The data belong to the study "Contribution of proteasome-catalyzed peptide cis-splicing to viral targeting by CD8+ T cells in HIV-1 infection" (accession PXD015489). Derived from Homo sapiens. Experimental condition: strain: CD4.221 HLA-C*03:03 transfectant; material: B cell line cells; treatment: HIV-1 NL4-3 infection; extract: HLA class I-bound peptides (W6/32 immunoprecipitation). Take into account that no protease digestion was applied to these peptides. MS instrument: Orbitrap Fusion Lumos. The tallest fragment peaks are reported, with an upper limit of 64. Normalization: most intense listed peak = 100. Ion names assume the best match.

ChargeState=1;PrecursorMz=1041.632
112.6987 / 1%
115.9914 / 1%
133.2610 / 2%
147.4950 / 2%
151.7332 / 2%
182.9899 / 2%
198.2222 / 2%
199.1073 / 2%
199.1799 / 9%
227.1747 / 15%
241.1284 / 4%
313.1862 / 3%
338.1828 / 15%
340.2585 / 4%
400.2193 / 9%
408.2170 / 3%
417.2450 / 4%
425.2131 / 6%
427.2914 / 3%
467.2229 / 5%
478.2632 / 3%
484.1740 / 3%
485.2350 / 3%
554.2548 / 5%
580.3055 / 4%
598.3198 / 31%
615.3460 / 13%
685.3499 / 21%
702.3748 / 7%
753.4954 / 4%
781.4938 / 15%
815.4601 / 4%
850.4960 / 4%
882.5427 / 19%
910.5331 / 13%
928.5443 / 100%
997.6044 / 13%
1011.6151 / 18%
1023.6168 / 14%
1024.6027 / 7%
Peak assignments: 417.2450 -> y3 | 615.3460 -> y5 | 702.3748 -> y6 | 815.4601 -> y7 | 928.5443 -> y8 | 227.1747 -> b2 | 340.2585 -> b3 | 427.2914 -> b4 | 781.4938 -> b7 | 910.5331 -> b8 | 598.3198 -> y5-NH3 | 685.3499 -> y6-NH3 | 199.1799 -> a2 | 753.4954 -> a7 | 882.5427 -> a8 | 1023.6168 -> precursor-H2O | 1024.6027 -> precursor-NH3 | 199.1073 -> internal PT
Hits:
1) LIISPTREL	60%
2) LILSPTREL	40%
I/L variants: identical fragment masses.